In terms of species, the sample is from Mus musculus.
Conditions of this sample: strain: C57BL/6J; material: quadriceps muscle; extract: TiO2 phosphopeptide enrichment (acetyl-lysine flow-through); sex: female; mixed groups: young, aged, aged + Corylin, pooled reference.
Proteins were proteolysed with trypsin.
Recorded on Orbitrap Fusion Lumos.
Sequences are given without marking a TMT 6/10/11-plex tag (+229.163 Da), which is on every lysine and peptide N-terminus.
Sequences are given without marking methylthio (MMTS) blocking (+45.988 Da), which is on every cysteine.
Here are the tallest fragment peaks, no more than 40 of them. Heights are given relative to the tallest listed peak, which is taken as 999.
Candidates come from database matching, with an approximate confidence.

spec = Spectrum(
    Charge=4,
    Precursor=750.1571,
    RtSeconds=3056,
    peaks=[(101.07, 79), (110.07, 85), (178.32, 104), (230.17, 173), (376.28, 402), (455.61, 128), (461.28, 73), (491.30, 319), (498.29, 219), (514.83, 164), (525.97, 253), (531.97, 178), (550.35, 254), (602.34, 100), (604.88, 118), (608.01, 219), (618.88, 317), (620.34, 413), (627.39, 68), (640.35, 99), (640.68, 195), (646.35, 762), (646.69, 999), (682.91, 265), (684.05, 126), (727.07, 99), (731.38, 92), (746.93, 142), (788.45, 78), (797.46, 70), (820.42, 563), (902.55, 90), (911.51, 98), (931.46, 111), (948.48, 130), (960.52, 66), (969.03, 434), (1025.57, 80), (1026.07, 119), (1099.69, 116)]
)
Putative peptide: KALQEAHQQTLDDLQAEEDK
How sure: 99%
Formula: C120[13C]12H216N31[15N]3O44 | Monoisotopic mass: 2996.6023 Da | Precursor error: -1.0 ppm | Explained intensity: 87% | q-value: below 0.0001 | Neutral mass: 2996.599 Da
Annotation:
b13^3 isotope: 646.69
b13^3: 646.35
y5: 820.42
b13^2: 969.03
y3: 620.34
y1: 376.28
y2: 491.30
b7^2: 618.88
b8^2: 682.91
b6^2: 550.35
b9^3: 498.29
b12^3: 608.01
b10^3: 531.97
intact tag: 230.17
b5^2: 514.83
b9^2: 746.93
y6: 948.48
b8^3: 455.61
b14^3: 684.05
b14^2 isotope: 1026.07
b6: 1099.69
y6-NH3: 931.46
y3-H2O: 602.34
b12^2: 911.51
y4-H2O: 731.38
imm. H: 110.07
b14^2: 1025.57
imm. Q: 101.07
b10-H2O^2: 788.45
b10^2: 797.46
b13-NH3^2: 960.52